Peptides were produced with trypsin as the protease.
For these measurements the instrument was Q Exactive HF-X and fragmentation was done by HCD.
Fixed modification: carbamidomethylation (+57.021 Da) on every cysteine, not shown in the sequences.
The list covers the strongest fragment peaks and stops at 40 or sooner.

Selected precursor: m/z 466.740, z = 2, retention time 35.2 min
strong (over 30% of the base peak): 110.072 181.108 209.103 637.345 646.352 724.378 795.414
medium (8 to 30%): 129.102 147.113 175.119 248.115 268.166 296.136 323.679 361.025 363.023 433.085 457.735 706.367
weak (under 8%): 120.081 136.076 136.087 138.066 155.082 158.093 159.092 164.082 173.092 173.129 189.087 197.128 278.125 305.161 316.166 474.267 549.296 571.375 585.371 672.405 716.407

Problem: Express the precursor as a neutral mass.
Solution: In daltons, 931.465, from (m/z − 1.00728) × 2.

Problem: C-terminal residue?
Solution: The residue is arginine (R).

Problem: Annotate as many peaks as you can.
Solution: 110.072 = H immonium; 120.081 = F immonium; 158.093 = y1-NH3; 175.119 = y1; 181.108 = a2; 209.103 = b2; 278.125 = b3-H2O; 296.136 = b3; 305.161 = y2-NH3; 316.166 = internal-PAF; 457.735 = prec-H2O 2+; 637.345 = y5; 706.367 = y6-H2O; 724.378 = y6; 795.414 = y7

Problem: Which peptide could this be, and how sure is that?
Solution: HASPAFFR
ID confidence: firm
Also possible: none

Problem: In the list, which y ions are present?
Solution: y1, y5, y6 and y7.